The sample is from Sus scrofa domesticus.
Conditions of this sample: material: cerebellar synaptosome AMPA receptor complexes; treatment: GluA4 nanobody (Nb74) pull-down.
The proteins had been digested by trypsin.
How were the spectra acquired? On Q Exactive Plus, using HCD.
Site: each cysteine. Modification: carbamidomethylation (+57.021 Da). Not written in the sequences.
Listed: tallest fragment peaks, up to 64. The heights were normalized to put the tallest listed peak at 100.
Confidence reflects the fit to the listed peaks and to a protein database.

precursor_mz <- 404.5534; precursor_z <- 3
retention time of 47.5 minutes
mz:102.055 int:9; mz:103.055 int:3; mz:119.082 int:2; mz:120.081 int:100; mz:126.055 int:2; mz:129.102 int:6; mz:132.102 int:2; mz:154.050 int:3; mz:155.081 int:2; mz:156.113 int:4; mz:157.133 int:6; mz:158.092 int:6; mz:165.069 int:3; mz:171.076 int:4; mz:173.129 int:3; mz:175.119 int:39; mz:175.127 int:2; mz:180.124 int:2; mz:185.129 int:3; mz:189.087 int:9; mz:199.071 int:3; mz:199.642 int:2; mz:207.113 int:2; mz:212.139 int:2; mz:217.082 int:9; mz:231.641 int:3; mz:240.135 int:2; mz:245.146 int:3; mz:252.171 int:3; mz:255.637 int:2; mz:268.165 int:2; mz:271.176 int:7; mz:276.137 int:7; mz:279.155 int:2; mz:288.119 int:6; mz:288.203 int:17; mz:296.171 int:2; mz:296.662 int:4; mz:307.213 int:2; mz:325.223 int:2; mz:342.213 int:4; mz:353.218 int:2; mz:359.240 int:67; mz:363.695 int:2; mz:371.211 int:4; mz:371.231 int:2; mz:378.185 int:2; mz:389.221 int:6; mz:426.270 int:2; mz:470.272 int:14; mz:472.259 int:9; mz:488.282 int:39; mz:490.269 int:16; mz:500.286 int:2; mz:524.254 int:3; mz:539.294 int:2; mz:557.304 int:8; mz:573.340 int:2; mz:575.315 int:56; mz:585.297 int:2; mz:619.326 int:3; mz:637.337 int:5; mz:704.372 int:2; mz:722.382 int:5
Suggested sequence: M(ox)KLTFSEAIR
Match confidence: 0.99
Backbone bonds with an ion: 8 of 9
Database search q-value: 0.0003
Precursor neutral mass: 1210.638 Da
Fragment ions:
102.055	imm E
120.081	imm F
157.133	int(AI-CO)
158.092	y1-NH3
175.119	y1
180.124	y3++
185.129	int(AI)
189.087	int(SE-CO)
199.071	int(SE-H2O)
212.139	b2-CH4SO
217.082	int(SE)
271.176	y2-NH3
276.137	b2
279.155	y5-H2O++
288.119	int(SEA)
288.203	y2
325.223	b3-CH4SO
342.213	y3-NH3
359.240	y3
371.211	b3-H2O
389.221	b3
426.270	b4-CH4SO
470.272	y4-H2O
472.259	b4-H2O
488.282	y4
490.269	b4
557.304	y5-H2O
573.340	b5-CH4SO
575.315	y5
619.326	b5-H2O
637.337	b5
704.372	y6-H2O
722.382	y6